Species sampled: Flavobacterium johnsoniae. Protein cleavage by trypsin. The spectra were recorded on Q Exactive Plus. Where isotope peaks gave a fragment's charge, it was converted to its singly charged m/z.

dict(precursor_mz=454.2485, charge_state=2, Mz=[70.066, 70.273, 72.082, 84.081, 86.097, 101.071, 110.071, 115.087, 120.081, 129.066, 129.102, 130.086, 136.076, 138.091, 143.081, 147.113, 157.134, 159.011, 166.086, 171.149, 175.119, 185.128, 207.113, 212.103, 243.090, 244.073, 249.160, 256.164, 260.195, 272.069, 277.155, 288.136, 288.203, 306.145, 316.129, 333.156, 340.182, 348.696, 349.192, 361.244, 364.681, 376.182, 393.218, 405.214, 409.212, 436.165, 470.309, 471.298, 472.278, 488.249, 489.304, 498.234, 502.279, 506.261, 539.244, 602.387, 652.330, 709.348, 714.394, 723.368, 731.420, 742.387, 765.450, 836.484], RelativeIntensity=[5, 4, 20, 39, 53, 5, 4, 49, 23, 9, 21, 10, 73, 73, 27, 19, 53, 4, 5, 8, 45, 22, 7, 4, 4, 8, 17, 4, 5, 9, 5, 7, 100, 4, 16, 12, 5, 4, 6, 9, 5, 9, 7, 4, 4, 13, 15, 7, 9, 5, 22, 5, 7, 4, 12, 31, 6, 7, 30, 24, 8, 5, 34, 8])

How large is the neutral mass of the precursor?
M = (m/z − 1.00728) × 2 = 906.482 Da.

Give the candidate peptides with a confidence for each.
1. ALALYNDK 0.99

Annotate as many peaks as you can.
Imm-Y	136.08
a2	157.13
Imm-L/I	86.10
Imm-K-NH3	84.08
y6	723.37
b2	185.13
y1-H2O	129.10
y1	147.11
y4	539.24
y1-NH3	130.09
y3	376.18
y5	652.33
b3	256.16

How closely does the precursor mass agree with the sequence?
From the calculated m/z, 454.2478, an error of +1.5 ppm follows.

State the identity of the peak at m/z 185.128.
m/z 185.128 is b2: the first 2 residues (AL), charge 1+.

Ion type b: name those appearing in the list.
b2 and b3.